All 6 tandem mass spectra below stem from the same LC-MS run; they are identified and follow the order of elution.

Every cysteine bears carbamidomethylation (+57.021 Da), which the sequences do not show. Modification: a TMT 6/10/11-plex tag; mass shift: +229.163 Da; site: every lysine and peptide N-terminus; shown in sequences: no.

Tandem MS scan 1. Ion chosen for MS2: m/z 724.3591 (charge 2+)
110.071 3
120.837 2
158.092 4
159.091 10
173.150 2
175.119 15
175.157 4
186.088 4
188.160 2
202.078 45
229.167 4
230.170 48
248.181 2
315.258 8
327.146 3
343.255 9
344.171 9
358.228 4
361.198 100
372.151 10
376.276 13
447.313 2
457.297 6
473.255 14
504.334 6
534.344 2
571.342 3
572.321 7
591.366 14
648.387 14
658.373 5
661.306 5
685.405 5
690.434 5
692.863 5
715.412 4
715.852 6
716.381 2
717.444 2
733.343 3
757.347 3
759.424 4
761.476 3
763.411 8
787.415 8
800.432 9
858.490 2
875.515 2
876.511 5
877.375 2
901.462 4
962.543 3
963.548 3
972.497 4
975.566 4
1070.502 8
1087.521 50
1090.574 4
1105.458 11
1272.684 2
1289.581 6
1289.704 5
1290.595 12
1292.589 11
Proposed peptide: INNSENADWR (0.99)
Annotation: 158.092: y1-NH3 | 159.091: imm W | 175.119: y1 | 186.088: internal NA | 230.170: cleaved tag | 315.258: a1 | 343.255: b1 | 344.171: y2-NH3 | 361.198: y2 | 457.297: b2 | 571.342: b3 | 658.373: b4 | 661.306: y5 | 715.852: precursor-NH3++ | 759.424: a5 | 787.415: b5 | 877.375: y7 | 901.462: b6 | 972.497: b7 | 1070.502: b8-NH3 | 1087.521: b8 | 1105.458: y9

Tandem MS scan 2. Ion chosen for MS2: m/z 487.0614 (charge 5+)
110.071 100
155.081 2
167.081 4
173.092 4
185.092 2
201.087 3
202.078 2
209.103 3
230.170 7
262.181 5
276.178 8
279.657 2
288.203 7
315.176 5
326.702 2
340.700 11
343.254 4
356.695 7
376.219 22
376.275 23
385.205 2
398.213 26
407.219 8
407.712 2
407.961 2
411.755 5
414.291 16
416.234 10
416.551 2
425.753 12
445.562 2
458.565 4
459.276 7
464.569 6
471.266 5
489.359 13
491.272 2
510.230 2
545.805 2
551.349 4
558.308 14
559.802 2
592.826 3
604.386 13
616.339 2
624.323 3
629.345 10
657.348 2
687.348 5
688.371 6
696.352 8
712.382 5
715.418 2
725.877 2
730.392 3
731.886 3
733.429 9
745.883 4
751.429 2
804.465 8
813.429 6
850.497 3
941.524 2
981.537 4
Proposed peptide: LAHEAVMHESGVHAEDIK (0.99)
Annotation: 110.071: imm H | 173.092: internal EA-CO | 201.087: internal EA | 209.103: internal AH | 230.170: cleaved tag | 276.178: b3++ | 340.700: b4++ | 343.254: b1 | 376.219: b5++ | 376.275: y1 | 414.291: b2 | 416.551: b9+++ | 425.753: b6++ | 445.562: b10+++ | 464.569: b11+++ | 471.266: y6++ | 489.359: y2 | 491.272: b7++ | 551.349: b3 | 559.802: b8++ | 592.826: y9++ | 604.386: y3 | 624.323: b9++ | 657.348: y10++ | 687.348: b11-H2O++ | 696.352: b11++ | 715.418: y4-H2O | 725.877: y11++ | 733.429: y4 | 745.883: b12++ | 751.429: b5 | 804.465: y5 | 850.497: b6 | 941.524: y6 | 981.537: b7

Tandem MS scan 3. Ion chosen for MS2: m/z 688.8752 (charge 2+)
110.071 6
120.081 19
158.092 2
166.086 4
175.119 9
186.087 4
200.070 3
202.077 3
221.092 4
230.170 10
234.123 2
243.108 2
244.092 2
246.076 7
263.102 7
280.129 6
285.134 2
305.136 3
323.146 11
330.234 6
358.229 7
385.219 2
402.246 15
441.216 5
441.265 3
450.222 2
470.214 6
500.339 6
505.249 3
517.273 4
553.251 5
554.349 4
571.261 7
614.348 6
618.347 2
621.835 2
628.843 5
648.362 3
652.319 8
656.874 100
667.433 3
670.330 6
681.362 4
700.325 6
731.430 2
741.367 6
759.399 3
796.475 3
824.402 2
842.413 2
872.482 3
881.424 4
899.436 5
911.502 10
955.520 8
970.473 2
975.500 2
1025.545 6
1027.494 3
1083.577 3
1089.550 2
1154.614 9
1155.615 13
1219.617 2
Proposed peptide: QM[+15.9949]ILEDNIR (0.90)
Annotation: 158.092: y1-NH3 | 175.119: y1 | 230.170: cleaved tag | 330.234: a1 | 358.229: b1 | 385.219: y3-NH3 | 402.246: y3 | 441.265: b2-CH4SO | 517.273: y4 | 554.349: b3-CH4SO | 618.347: b3 | 656.874: precursor-CH4SO++ | 667.433: b4-CH4SO | 731.430: b4 | 759.399: y6 | 796.475: b5-CH4SO | 872.482: y7 | 911.502: b6-CH4SO | 955.520: y8-CH4SO | 975.500: b6 | 1025.545: b7-CH4SO | 1089.550: b7

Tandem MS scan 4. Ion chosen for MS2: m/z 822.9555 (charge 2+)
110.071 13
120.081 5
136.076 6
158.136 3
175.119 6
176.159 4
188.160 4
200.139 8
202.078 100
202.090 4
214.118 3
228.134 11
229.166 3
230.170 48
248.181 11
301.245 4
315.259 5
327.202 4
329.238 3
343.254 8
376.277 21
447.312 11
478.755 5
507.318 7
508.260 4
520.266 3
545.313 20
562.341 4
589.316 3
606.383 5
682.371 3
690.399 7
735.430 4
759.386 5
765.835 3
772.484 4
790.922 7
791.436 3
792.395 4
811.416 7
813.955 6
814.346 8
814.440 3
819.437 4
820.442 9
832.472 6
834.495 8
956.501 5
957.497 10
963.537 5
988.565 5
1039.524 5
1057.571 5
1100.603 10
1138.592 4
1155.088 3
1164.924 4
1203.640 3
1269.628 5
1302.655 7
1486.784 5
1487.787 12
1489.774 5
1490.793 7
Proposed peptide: ISDHEVEVMK (0.99)
Annotation: 110.071: imm H | 230.170: cleaved tag | 315.259: a1 | 343.254: b1 | 376.277: y1 | 507.318: y2 | 520.266: b7++ | 545.313: b3 | 606.383: y3 | 682.371: b4 | 735.430: y4 | 811.416: b5 | 813.955: precursor-H2O++ | 814.440: precursor-NH3++ | 834.495: y5 | 963.537: y6 | 1039.524: b7 | 1100.603: y7 | 1138.592: b8 | 1269.628: b9 | 1302.655: y9

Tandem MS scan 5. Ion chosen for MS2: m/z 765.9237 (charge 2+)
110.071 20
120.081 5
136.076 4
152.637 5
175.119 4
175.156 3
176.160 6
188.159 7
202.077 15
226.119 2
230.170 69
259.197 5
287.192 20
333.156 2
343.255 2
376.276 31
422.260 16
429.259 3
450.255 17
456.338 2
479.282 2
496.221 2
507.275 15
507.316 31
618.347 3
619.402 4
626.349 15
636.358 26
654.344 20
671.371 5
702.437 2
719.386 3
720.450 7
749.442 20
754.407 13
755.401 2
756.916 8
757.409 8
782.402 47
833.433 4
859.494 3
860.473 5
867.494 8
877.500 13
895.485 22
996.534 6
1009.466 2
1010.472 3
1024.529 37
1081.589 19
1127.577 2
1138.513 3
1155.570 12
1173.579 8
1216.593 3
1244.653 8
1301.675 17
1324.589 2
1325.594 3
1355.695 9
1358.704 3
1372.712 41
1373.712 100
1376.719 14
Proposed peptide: GYGFQIEMK (0.99)
Annotation: 120.081: imm F | 136.076: imm Y | 230.170: cleaved tag | 259.197: a1 | 287.192: b1 | 333.156: internal GFQ | 376.276: y1 | 422.260: a2 | 450.255: b2 | 479.282: a3 | 496.221: internal YGFQ | 507.275: b3 | 507.316: y2 | 618.347: y3-H2O | 626.349: a4 | 636.358: y3 | 654.344: b4 | 749.442: y4 | 754.407: a5 | 756.916: precursor-H2O++ | 757.409: precursor-NH3++ | 782.402: b5 | 859.494: y5-H2O | 860.473: y5-NH3 | 867.494: a6 | 877.500: y5 | 895.485: b6 | 996.534: a7 | 1024.529: b7 | 1081.589: y7 | 1127.577: a8 | 1155.570: b8 | 1244.653: y8

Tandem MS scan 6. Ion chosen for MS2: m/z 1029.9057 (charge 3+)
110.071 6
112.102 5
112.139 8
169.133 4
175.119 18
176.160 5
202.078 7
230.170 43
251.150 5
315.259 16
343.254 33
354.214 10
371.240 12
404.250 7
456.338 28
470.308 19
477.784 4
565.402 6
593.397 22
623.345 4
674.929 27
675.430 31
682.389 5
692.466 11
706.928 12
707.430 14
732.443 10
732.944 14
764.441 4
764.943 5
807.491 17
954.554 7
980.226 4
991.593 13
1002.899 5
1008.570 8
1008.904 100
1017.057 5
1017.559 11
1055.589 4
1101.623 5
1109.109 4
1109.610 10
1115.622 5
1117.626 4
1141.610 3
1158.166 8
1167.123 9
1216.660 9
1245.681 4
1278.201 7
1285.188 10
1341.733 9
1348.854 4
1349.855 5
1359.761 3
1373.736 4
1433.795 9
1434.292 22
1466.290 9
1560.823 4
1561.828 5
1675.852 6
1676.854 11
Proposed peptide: ILHVDFYQLSDDKPVIM[+15.9949]EVPVR (0.99)
Annotation: 110.071: imm H | 175.119: y1 | 230.170: cleaved tag | 315.259: a1 | 343.254: b1 | 354.214: y3-NH3 | 371.240: y3 | 404.250: b5++ | 456.338: b2 | 470.308: y4 | 477.784: b6++ | 565.402: a3 | 593.397: b3 | 623.345: b8++ | 674.929: y10-CH4SO++ | 675.430: y10-CH4SO++ M+1 | 682.389: y6-CH4SO | 692.466: b4 | 706.928: y10++ | 707.430: y10++ M+1 | 732.443: y11-CH4SO++ | 732.944: y11-CH4SO++ M+1 | 764.441: y11++ | 764.943: y11++ M+1 | 807.491: b5 | 954.554: b6 | 991.593: y9-CH4SO | 1008.570: precursor-CH4SO+++ | 1017.057: b13++ | 1017.559: b13++ M+1 | 1055.589: y9 | 1117.626: b7 | 1245.681: b8 | 1341.733: b9-NH3 | 1348.854: y10-CH4SO | 1349.855: y10-CH4SO M+1 | 1560.823: b11 | 1561.828: b11 M+1 | 1675.852: b12 | 1676.854: b12 M+1

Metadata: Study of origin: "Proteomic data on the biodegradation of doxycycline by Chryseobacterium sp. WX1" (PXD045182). Taxon: Chryseobacterium sp. P567. A doxycycline-degrading bacterium, Chryseobacterium sp. WX1, was studied to understand the molecular basis of doxycycline degradation. Cells were grown in triplicate in degradation medium with or without doxycycline (50 mg/L) for 24 h, and proteomes were compared by TMT-labelled quantitative proteomics, with the pooled TMT sample fractionated into 14 runs. Recorded for this sample: strain: WX1; material: cells; time: 24 h; medium: doxycycline degradation medium. The proteins were cleaved with trypsin. MS/MS on Orbitrap Exploris 480, fragmentation by HCD.